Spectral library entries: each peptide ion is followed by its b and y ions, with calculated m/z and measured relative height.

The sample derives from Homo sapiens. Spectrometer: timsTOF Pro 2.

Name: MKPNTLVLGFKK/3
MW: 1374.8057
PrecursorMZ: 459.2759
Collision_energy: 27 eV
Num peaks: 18
240.152 23 y4(2+)
260.143 9 b2
275.208 39 y2
296.694 75 y5(2+)
422.276 48 y3
479.298 8 y4
510.316 100 y9(2+)
558.842 50 y10(2+)
572.286 52 b5
592.382 44 y5
685.370 22 b6
691.450 53 y6
784.439 34 b7
804.534 57 y7
905.582 32 y8
954.544 8 b9
1019.625 8 y9
1116.678 19 y10

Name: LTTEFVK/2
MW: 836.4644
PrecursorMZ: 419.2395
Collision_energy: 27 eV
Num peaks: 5
246.181 23 y2
393.250 48 y3
522.292 100 y4
623.340 67 y5
724.388 45 y6

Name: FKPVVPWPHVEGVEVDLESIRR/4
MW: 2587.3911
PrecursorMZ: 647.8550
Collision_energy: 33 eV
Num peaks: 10
387.235 34 y6(2+)
494.283 34 y8(2+)
531.336 37 y4
636.849 100 y11(2+)
750.904 14 y13(2+)
773.463 76 y6
819.434 17 y14(2+)
867.960 34 y15(2+)
961.000 41 y16(2+)
1009.526 97 y17(2+)